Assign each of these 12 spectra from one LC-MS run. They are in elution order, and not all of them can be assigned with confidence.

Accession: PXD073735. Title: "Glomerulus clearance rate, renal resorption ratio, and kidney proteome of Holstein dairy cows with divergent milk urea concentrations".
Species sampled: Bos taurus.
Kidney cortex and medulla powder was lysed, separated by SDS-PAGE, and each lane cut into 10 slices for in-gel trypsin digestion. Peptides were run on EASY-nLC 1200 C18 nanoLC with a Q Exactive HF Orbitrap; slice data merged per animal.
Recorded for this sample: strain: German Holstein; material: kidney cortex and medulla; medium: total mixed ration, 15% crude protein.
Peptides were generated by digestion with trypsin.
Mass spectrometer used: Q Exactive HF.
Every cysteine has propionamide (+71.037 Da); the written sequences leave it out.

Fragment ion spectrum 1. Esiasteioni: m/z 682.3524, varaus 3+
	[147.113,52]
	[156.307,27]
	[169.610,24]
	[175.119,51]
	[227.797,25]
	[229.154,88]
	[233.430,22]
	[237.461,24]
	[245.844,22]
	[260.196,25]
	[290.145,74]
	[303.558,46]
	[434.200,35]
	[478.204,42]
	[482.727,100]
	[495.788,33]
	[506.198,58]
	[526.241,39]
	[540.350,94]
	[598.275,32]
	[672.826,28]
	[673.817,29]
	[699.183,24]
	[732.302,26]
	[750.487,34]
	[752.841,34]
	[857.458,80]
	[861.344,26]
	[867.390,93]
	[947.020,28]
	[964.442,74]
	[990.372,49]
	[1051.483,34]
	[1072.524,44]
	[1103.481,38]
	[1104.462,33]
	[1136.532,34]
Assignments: 169.610 -> b3-H2O^2, 175.119 -> y1, 290.145 -> y2, 434.200 -> y7^2, 482.727 -> y8^2, 526.241 -> y9^2, 540.350 -> b5, 750.487 -> b7, 752.841 -> y13^2, 867.390 -> y7, 964.442 -> y8, 1051.483 -> y9
Best candidate: KVQLAPLQDSPPVHEDDR isolated at M+1 (prob. 90%)
PTMs: none; Formula: C88H142N26O30; Calculated monoisotopic mass: 2043.0385 Da; Cleavages seen: 7 of 17

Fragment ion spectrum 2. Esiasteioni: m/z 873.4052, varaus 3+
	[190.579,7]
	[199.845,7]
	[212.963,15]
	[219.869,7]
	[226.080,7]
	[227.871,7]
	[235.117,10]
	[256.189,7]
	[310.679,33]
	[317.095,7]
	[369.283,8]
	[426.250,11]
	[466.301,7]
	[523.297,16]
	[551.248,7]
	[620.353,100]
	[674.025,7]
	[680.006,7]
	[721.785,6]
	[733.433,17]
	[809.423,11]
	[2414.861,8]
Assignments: 235.117 -> b2, 310.679 -> y6^2, 426.250 -> y4, 523.297 -> y5, 620.353 -> y6, 733.433 -> y7
Best candidate: HPTSYSSDSENQGSYSGVIPPPPGR isolated at M+2 (prob. 60%); none of these (prob. 40%)

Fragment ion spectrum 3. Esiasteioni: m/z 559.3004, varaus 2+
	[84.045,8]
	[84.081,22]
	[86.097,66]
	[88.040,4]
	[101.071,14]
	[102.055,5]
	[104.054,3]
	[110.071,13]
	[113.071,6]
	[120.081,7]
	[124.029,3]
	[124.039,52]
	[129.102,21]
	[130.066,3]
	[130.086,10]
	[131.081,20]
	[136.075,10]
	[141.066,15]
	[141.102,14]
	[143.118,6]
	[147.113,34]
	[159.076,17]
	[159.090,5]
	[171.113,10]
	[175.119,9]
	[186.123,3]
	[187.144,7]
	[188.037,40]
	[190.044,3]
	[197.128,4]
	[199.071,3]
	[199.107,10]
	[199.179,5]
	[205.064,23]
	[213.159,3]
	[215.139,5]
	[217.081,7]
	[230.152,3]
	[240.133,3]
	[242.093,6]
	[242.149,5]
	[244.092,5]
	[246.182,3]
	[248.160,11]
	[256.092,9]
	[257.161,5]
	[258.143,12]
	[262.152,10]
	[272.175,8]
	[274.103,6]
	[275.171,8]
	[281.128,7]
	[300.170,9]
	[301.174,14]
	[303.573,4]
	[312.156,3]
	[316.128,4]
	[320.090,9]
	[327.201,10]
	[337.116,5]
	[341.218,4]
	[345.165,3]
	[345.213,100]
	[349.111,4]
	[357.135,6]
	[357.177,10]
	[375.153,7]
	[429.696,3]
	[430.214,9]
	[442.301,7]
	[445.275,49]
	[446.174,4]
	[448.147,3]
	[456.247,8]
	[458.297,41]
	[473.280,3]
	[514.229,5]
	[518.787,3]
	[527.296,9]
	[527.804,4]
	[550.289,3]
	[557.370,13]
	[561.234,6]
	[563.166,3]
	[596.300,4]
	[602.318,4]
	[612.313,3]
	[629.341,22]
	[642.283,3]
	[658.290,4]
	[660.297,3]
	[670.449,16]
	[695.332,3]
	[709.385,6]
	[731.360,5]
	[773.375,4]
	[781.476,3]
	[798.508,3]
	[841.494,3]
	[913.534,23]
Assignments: 84.045 -> immonium Q-NH3, 84.081 -> immonium K-NH3, 86.097 -> immonium L/I, 88.040 -> immonium D, 101.071 -> immonium Q, 104.054 -> immonium M, 129.102 -> y1-H2O, 130.086 -> y1-NH3, 141.066 -> b2-CH4SO, 147.113 -> y1, 205.064 -> b2, 230.152 -> y2-H2O, 248.160 -> y2, 256.092 -> b3-CH4SO, 320.090 -> b3, 327.201 -> y3-H2O, 341.218 -> internal-QLV, 345.213 -> y3, 357.177 -> internal-DQL, 448.147 -> b4, 456.247 -> internal-DQLV, 458.297 -> y4, 550.289 -> precursor-H2O^2, 557.370 -> y5, 561.234 -> b5, 596.300 -> b6-CH4SO, 660.297 -> b6, 670.449 -> y6, 709.385 -> b7-CH4SO, 781.476 -> y7-NH3, 798.508 -> y7, 913.534 -> y8
Best candidate: GM[+15.9949]DQLVLPTK (prob. 99%)
PTMs: oxidation on M2; Formula: C48H84N12O16S; Calculated monoisotopic mass: 1116.5849 Da; Precursor mass error: +1.2 ppm; Cleavages seen: 8 of 9; Specificity: one end was not made by the enzyme

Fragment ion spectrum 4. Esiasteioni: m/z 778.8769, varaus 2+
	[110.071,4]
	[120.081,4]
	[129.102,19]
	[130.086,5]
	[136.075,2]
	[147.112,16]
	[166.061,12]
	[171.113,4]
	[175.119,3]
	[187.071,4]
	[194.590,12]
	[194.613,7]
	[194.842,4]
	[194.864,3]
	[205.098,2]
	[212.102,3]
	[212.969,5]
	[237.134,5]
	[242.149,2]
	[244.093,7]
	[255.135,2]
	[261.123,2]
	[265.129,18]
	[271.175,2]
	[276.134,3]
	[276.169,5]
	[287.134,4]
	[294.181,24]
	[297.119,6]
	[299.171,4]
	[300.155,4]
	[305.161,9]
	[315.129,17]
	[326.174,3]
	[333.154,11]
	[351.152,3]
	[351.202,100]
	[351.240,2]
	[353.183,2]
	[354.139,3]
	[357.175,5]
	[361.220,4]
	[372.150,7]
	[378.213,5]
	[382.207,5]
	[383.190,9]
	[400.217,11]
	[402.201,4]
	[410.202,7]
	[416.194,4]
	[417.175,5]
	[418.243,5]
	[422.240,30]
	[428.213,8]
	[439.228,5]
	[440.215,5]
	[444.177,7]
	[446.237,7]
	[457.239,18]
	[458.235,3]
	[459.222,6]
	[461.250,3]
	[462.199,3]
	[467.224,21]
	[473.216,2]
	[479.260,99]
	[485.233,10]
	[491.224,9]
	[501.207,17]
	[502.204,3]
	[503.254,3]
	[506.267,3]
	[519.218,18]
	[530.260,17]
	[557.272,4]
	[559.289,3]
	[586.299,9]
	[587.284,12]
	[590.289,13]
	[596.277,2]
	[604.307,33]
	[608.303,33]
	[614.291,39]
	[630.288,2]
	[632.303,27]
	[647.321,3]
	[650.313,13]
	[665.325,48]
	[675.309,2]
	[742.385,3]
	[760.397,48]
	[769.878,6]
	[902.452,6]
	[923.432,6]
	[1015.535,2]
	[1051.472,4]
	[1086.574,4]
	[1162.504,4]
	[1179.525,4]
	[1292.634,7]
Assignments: 110.071 -> immonium H, 120.081 -> immonium F, 166.061 -> b1, 175.119 -> y1, 237.134 -> a2, 265.129 -> b2, 361.220 -> y3, 378.213 -> b3, 458.235 -> y4-H2O, 459.222 -> y4-NH3, 506.267 -> b4, 590.289 -> y5, 769.878 -> precursor-H2O^2, 923.432 -> y8, 1051.472 -> y9, 1162.504 -> y10-NH3, 1179.525 -> y10, 1292.634 -> y11
Best candidate: [+27.9949]-HVLQQFADNDVSR (prob. 35%); none of these (prob. 65%)

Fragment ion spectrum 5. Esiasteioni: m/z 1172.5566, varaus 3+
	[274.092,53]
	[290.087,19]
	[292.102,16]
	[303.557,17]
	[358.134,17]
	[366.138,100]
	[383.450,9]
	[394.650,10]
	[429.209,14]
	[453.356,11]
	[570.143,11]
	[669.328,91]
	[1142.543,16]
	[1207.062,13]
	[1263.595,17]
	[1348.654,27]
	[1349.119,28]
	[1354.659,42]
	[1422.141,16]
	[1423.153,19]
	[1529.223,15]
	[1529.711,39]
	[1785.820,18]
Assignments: 358.134 -> b4, 669.328 -> y6, 1142.543 -> y22^2, 1207.062 -> b24-H2O^2, 1263.595 -> y24^2, 1348.654 -> y26^2, 1354.659 -> y13, 1422.141 -> y27^2, 1423.153 -> b28^2, 1529.223 -> y29^2
Best candidate: NADGVTLM[+15.9949]GINQTGDQASQNKPSSDLSVPGNPER isolated at M+2 (prob. 60%); none of these (prob. 40%)

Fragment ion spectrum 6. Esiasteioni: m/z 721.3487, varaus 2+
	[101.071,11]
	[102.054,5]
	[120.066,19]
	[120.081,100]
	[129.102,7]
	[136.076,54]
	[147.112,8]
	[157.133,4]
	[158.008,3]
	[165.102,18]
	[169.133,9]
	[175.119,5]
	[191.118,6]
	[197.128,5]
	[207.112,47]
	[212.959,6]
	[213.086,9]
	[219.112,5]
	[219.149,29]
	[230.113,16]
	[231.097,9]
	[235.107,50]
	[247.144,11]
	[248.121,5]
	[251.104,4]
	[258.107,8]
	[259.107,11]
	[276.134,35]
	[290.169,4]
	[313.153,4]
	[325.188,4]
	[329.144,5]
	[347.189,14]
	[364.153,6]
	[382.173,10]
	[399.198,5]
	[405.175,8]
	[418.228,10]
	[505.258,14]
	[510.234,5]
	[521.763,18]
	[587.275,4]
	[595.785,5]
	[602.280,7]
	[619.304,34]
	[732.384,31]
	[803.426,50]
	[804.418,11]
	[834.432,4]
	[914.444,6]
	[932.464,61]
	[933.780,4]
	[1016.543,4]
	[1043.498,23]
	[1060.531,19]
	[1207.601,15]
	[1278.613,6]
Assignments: 101.071 -> immonium Q, 102.054 -> immonium E, 120.081 -> immonium F, 129.102 -> y1-H2O, 136.076 -> immonium Y, 147.112 -> y1, 191.118 -> internal-AF-CO, 207.112 -> a2, 219.112 -> internal-AF, 230.113 -> internal-QE-CO, 235.107 -> b2, 258.107 -> internal-QE, 276.134 -> internal-FQ, 290.169 -> y2, 329.144 -> internal-QEA, 347.189 -> y3, 382.173 -> b3, 405.175 -> internal-FQE, 418.228 -> y4, 505.258 -> y5, 510.234 -> b4, 521.763 -> y10-H2O^2, 595.785 -> y11-NH3^2, 602.280 -> y6-NH3, 619.304 -> y6, 732.384 -> y7, 803.426 -> y8, 914.444 -> y9-H2O, 932.464 -> y9, 1043.498 -> y10-NH3, 1060.531 -> y10, 1207.601 -> y11, 1278.613 -> y12
Best candidate: YAFQEALNSAGE[+14.0157]K (prob. 90%)
PTMs: methylation on E12; Formula: C64H96N16O22; Calculated monoisotopic mass: 1440.6885 Da; Precursor mass error: -3.9 ppm; Cleavages seen: 12 of 12

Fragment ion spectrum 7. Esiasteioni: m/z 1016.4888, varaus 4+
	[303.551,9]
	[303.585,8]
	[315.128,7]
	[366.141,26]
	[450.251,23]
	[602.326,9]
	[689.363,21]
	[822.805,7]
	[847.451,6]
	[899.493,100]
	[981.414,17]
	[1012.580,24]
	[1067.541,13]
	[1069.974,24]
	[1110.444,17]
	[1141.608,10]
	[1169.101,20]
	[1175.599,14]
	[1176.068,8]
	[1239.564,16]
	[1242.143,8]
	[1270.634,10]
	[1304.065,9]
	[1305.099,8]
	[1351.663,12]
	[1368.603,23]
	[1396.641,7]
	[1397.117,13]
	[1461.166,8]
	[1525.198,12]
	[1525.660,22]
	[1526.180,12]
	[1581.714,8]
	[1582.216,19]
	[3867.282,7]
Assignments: 315.128 -> internal-EQG, 450.251 -> y8^2, 602.326 -> y5, 689.363 -> y6, 899.493 -> y8, 981.414 -> b8, 1012.580 -> y9, 1069.974 -> b18^2, 1110.444 -> b9, 1141.608 -> y10, 1175.599 -> y21^2, 1239.564 -> b21^2, 1304.065 -> b22^2, 1396.641 -> b24^2, 1525.198 -> b26^2, 1581.714 -> b27^2, 1582.216 -> b27^2 13C
Best candidate: HLEEEEDVEQEESQASLRPLEEQGQELPLSAQQQK isolated at M+2 (prob. 55%); HLEEEEDVEQEESQASLRPLEEQ[+0.9840]GQELPLSAQQQK isolated at M+1 (prob. 30%)
Either deamidation, or the instrument picked a heavier isotope.

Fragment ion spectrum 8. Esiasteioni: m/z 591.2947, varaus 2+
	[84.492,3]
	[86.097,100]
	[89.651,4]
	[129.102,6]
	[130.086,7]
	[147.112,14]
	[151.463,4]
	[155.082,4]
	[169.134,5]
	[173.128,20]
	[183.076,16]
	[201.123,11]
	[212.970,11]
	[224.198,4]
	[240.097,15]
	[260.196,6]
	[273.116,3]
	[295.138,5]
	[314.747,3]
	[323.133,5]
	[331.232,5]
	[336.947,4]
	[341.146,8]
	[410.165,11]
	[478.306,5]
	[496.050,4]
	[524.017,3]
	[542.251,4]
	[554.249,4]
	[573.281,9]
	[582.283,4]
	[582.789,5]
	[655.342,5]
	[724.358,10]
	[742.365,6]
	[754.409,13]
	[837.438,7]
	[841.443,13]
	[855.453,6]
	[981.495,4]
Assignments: 86.097 -> immonium L/I, 129.102 -> y1-H2O, 130.086 -> y1-NH3, 147.112 -> y1, 155.082 -> a2, 183.076 -> b2, 240.097 -> b3, 260.196 -> y2, 323.133 -> b4-H2O, 331.232 -> y3, 341.146 -> b4, 410.165 -> b5-H2O, 478.306 -> y4, 582.283 -> precursor-H2O^2, 582.789 -> precursor-H2O^2 13C, 754.409 -> y6, 841.443 -> y7, 981.495 -> y9-H2O
Best candidate: [+27.9949]-GPGTSFEFALK (prob. 85%); none of these (prob. 15%)
PTMs: formylation on the N-terminus; Formula: C55H80N12O17; Calculated monoisotopic mass: 1180.5764 Da; Precursor mass error: -1.3 ppm; Cleavages seen: 8 of 10

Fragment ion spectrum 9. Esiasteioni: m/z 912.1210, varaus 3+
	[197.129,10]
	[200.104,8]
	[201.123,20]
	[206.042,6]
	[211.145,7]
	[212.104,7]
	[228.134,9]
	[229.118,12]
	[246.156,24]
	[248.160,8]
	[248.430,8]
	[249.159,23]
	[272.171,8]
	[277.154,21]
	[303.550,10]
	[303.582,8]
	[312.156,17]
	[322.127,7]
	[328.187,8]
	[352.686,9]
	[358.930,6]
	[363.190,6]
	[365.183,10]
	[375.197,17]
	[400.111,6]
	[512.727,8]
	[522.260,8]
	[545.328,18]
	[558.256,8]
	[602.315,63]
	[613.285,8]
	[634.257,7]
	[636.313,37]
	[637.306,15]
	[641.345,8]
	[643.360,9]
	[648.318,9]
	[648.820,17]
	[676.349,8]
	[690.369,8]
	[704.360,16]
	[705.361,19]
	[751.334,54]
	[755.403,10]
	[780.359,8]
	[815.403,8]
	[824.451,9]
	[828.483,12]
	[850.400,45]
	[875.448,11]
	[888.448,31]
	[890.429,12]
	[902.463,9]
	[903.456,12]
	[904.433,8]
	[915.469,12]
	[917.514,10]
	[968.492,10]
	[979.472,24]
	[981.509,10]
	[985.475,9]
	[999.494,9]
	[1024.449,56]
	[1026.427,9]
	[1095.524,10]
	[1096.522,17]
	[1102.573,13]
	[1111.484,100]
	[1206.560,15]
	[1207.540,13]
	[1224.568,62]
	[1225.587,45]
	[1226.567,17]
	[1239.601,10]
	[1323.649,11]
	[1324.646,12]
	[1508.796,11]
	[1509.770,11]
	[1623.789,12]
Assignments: 197.129 -> internal-PV, 201.123 -> b2, 228.134 -> internal-GGL, 229.118 -> internal-DL, 246.156 -> y2, 312.156 -> internal-PVD, 328.187 -> internal-VDL, 375.197 -> y3, 512.727 -> y8^2, 522.260 -> y4, 636.313 -> y5, 648.820 -> b13^2, 705.361 -> b14^2, 751.334 -> y6, 850.400 -> y7, 985.475 -> b10, 1024.449 -> y8, 1111.484 -> y9, 1206.560 -> y10-H2O, 1207.540 -> y10-NH3, 1224.568 -> y10, 1323.649 -> y11, 1324.646 -> y11 13C, 1508.796 -> b15
Best candidate: ISNGGLEEGKPVDLVLSCVDNFEAR isolated at M+2 (prob. 90%); ISN[+0.9840]GGLEEGKPVDLVLSCVDNFEAR isolated at M+1 (prob. 10%)
Either deamidation, or the instrument picked a heavier isotope.
PTMs: only the fixed ones; Formula: C117H190N32O41S; Calculated monoisotopic mass: 2731.3487 Da; Cleavages seen: 13 of 24

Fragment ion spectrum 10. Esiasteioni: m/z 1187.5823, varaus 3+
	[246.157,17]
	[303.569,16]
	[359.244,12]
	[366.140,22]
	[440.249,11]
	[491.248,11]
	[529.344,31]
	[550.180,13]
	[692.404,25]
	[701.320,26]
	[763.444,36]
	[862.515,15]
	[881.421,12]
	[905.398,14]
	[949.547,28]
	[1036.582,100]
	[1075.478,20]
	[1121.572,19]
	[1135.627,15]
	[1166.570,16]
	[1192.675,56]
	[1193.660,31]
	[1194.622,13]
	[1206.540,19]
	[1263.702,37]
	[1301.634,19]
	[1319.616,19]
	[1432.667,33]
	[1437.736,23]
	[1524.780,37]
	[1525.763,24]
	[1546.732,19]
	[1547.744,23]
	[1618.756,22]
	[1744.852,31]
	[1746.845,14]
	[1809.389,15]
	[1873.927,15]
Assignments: 246.157 -> y2, 359.244 -> y3, 529.344 -> y5, 692.404 -> y6, 701.320 -> b6-H2O, 763.444 -> y7, 862.515 -> y8, 905.398 -> b8, 949.547 -> y9, 1036.582 -> y10, 1075.478 -> b10, 1121.572 -> y22^2, 1135.627 -> y11, 1192.675 -> y12, 1206.540 -> b11, 1263.702 -> y13, 1301.634 -> b12-H2O, 1319.616 -> b12, 1437.736 -> y14, 1524.780 -> y15, 1744.852 -> y17, 1873.927 -> b18
Best candidate: EIISEM[+15.9949]GELGMLGPTIQ[+0.9840]GYSCAGVSSVAYGLLAR (prob. 75%); EIISEM[+15.9949]GELGMLGPTIQGYSCAGVSSVAYGLLAR isolated at M+1 (prob. 15%)
Either deamidation, or the instrument picked a heavier isotope.

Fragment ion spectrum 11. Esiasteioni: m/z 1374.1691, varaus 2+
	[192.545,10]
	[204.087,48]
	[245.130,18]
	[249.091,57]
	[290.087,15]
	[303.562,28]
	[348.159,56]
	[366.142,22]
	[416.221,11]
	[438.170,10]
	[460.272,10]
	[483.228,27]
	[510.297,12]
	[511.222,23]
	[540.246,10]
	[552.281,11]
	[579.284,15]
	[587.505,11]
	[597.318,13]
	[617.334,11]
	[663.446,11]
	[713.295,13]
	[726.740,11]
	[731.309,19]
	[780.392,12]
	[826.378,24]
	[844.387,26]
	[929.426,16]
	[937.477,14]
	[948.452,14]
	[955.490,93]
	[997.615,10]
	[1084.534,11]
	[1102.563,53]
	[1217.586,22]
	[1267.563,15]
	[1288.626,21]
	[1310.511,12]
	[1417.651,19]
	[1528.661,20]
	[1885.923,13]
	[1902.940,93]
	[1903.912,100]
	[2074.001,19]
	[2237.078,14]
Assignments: 245.130 -> internal-PF, 249.091 -> b2, 348.159 -> b3, 483.228 -> a4, 510.297 -> y4, 511.222 -> b4, 597.318 -> y5, 713.295 -> b6-H2O, 731.309 -> b6, 780.392 -> b7-CH4SO, 826.378 -> b7-H2O, 844.387 -> b7, 937.477 -> y8-H2O, 955.490 -> y8, 1084.534 -> y9-H2O, 1102.563 -> y9, 1217.586 -> y10, 1288.626 -> y11, 1417.651 -> y12, 1885.923 -> y16-NH3, 1902.940 -> y16
Best candidate: TM[+15.9949]VYYGLPFIQEADFPFNSYLSK isolated at M+1 (prob. 50%); TM[+15.9949]VYYGLPFIQ[+0.9840]EADFPFNSYLSK (prob. 45%)
Either deamidation, or the instrument picked a heavier isotope.

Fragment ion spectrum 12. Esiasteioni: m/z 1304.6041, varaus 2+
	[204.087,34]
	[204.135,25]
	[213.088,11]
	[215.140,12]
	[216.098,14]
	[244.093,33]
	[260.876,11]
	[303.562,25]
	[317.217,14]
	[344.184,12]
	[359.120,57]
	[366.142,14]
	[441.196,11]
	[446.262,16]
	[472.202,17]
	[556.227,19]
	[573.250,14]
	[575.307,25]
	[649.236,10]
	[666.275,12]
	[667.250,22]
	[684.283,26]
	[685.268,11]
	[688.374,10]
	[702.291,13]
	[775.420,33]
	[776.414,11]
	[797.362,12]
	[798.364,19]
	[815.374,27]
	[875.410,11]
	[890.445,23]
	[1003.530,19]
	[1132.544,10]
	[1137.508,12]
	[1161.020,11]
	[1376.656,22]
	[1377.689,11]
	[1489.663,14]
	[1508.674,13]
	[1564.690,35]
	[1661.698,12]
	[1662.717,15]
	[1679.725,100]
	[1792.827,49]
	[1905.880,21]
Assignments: 204.135 -> y2, 215.140 -> internal-LT, 216.098 -> a2, 244.093 -> b2, 317.217 -> y3, 359.120 -> b3, 446.262 -> y4, 472.202 -> b4, 556.227 -> b5-NH3, 573.250 -> b5, 575.307 -> y5, 684.283 -> b6-H2O, 685.268 -> b6-NH3, 688.374 -> y6, 702.291 -> b6, 775.420 -> y7, 797.362 -> b7-H2O, 798.364 -> b7-NH3, 815.374 -> b7, 890.445 -> y8, 1003.530 -> y9, 1376.656 -> y12, 1489.663 -> y13-H2O, 1564.690 -> y14, 1661.698 -> y15-H2O, 1662.717 -> y15-NH3, 1679.725 -> y15, 1792.827 -> y16, 1905.880 -> y17
Best candidate: NEDLTELLN[+0.9840]GMDEELDSLEELGK isolated at M+1 (prob. 90%)
PTMs: deamidation on N9; Formula: C108H175N25O47S; Calculated monoisotopic mass: 2606.1793 Da; Cleavages seen: 17 of 22